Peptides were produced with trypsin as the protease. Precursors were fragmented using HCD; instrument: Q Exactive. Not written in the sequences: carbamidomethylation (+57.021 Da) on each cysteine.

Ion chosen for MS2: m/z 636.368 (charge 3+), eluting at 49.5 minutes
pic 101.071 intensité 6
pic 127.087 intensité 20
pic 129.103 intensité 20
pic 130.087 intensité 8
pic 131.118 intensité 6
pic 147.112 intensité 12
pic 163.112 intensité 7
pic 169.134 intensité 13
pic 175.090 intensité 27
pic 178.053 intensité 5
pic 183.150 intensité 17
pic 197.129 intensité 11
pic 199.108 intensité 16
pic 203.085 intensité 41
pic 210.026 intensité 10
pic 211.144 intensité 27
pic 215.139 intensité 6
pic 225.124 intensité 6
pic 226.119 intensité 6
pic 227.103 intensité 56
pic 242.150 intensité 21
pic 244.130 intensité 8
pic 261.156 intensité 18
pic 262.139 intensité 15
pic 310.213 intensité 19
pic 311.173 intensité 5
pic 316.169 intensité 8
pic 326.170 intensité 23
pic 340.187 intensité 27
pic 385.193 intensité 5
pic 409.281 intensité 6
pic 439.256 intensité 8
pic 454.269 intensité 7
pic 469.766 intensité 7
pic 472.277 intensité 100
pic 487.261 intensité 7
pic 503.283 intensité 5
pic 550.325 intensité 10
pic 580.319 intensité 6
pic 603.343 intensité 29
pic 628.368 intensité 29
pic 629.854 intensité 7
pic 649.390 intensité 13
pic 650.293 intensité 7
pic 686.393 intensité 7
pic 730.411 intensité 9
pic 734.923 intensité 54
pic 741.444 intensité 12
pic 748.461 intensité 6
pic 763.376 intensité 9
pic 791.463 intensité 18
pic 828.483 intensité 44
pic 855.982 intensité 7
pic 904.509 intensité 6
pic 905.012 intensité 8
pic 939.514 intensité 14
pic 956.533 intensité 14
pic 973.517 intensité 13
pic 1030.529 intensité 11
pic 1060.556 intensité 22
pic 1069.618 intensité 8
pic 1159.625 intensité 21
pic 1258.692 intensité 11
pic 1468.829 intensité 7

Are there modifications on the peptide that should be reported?
No, there is none to report.

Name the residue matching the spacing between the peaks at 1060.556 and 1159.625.
The residue matching the gap of 99.069 is valine (V), residue mass 99.068.

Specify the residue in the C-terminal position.
Lysine, K.

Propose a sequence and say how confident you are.
- VPELPLVVSDKVQEINK, 99%

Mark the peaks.
imm(Q)	101.071
y(1)-H2O	129.103
y(1)-NH3	130.087
y(1)	147.112
a(2)	169.134
b(2)	197.129
y(2)-NH3	244.130
y(2)	261.156
internal PLV	310.213
y(5)^2+	316.169
b(3)	326.170
internal PEL	340.187
internal PLVV	409.281
b(4)	439.256
y(8)^2+	487.261
y(4)	503.283
internal PELPL	550.325
y(10)^2+	580.319
y(16)^3+	603.343
y(11)^2+	629.854
b(6)	649.390
y(12)^2+	686.393
y(6)	730.411
y(13)^2+	734.923
b(7)	748.461
y(14)^2+	791.463
y(15)^2+	855.982
y(16)^2+	904.509
y(16)^2+ isotope	905.012
y(8)	973.517
y(9)	1060.556
y(10)	1159.625
y(11)	1258.692
y(13)	1468.829